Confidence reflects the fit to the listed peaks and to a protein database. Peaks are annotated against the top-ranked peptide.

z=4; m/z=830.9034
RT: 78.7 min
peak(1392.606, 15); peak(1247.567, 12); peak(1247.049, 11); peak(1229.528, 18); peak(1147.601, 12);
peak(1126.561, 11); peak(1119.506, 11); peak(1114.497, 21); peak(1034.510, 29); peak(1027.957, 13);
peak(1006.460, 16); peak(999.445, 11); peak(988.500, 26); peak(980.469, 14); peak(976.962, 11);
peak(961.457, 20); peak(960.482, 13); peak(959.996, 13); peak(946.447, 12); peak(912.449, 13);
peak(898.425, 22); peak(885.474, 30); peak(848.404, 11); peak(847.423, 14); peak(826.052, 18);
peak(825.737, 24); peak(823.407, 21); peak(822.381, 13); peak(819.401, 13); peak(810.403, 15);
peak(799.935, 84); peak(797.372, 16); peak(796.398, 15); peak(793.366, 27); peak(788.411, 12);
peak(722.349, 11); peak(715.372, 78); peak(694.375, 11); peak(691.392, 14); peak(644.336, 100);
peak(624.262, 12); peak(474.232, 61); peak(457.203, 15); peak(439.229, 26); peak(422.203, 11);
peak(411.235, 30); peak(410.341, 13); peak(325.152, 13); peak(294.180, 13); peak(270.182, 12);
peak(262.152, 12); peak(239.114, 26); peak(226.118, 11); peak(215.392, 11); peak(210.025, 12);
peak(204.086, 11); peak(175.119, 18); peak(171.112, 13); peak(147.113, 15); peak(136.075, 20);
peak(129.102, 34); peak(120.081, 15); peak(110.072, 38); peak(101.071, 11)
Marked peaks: [(175.119, "y1"), (474.232, "y4"), (644.336, "y6"), (715.372, "y7"), (885.474, "y9"), (961.457, "y31^3"), (439.229, "b5"), (722.349, "b8"), (457.203, "y4-NH3"), (422.203, "b5-NH3"), (1229.528, "b14-NH3"), (411.235, "a5"), (226.118, "int GPA"), (101.071, "imm Q")]
Peptide: GPQGVPGESGPEGPDGPAGPRGEPGAQGLAGLP[Oxidation]GER, probability 40%
Precursor neutral mass: 3319.584 Da

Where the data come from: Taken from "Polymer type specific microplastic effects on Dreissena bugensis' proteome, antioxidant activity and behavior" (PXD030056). The sample analysed here came from Dreissena rostriformis bugensis. Recorded for this sample: material: digestive gland. Proteins were digested with trypsin. MS instrument: Q Exactive HF-X.